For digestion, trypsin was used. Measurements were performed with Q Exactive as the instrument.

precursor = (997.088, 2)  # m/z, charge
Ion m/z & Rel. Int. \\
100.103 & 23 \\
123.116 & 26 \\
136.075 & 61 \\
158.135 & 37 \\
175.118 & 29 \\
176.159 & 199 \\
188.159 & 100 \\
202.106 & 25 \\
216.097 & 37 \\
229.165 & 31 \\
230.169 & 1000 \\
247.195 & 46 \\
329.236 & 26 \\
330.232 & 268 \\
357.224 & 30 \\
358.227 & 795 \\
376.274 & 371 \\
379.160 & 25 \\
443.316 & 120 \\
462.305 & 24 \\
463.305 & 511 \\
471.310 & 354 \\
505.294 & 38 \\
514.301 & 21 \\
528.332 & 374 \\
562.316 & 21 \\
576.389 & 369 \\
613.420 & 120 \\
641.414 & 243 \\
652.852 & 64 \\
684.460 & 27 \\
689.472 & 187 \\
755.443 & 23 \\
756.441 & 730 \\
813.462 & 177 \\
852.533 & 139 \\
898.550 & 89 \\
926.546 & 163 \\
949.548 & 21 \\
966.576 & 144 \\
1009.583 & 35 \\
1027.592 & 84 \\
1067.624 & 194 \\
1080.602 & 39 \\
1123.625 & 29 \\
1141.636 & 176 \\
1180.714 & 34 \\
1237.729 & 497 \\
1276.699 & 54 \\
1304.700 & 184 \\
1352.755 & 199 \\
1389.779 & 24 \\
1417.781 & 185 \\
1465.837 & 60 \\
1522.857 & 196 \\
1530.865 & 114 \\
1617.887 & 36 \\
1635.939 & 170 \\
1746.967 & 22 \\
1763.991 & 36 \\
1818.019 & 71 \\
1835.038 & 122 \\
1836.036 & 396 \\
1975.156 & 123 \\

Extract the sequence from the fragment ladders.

The precursor is at m/z 997.088, its charge is 2+, and its neutral mass is 1992.161 Da.

y series read C-terminus first; origin at water plus a proton (19.018):
y1 376.274: +357.256 = K(+229.16)
y2 463.305: +87.031 = S
y3 576.389: +113.084 = L/I
y4 689.472: +113.083 = L/I
y5 852.533: +163.061 = Y
y6 966.576: +114.043 = N
y7 1067.624: +101.048 = T
y8 1180.714: +113.090 = L/I
y9 1237.729: +57.015 = G
y10 1352.755: +115.026 = D
y11 1465.837: +113.082 = L/I
y12 1522.857: +57.020 = G
y13 1635.939: +113.082 = L/I
From the final y ion to the whole peptide (MH+): 357.23 = Q with the terminal +229.16

b ladder, read from the N-terminal end, beginning with a proton (1.007):
b1 358.227: +357.220 = Q with the terminal +229.16
b2 471.310: +113.083 = L/I
b3 528.332: +57.022 = G
b4 641.414: +113.082 = L/I
b5 756.441: +115.027 = D
b6 813.462: +57.021 = G
b7 926.546: +113.084 = L/I
b8 1027.592: +101.046 = T
b9 1141.636: +114.044 = N
b10 1304.700: +163.064 = Y
b11 1417.781: +113.081 = L/I
b12 1530.865: +113.084 = L/I
b13 1617.887: +87.022 = S
(MH+ - H2O) less the final b ion: 357.27 = K(+229.16)

With a calculated mass of 1992.166 Da, [TMT6plex]-QLGIDGLTNYLLSK[TMT6plex] is the matched peptide. The mass differences alone cannot distinguish L from I.

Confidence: very high
Matched peaks: {"intact tag": 230.169, "b1": 358.227, "b5": 756.441, "y2": 463.305, "y9": 1237.729, "b3": 528.332, "y1": 376.274, "y3": 576.389, "b2": 471.310, "a1": 330.232, "b4": 641.414, "y10": 1352.755, "y12": 1522.857, "y7": 1067.624, "y4": 689.472, "b11": 1417.781, "b10": 1304.700, "b6": 813.462, "b9": 1141.636, "y13": 1635.939, "b7": 926.546, "y6": 966.576, "y5": 852.533, "a4": 613.420, "a2": 443.316, "b12": 1530.865, "a7": 898.550, "b8": 1027.592, "Imm-Y": 136.075, "y11": 1465.837, "a10": 1276.699, "int(TN)": 216.097, "b13": 1617.887, "b8-H2O": 1009.583, "y8": 1180.714, "b9-H2O": 1123.625, "int(TNY)": 379.160, "a11": 1389.779, "y6-NH3": 949.548}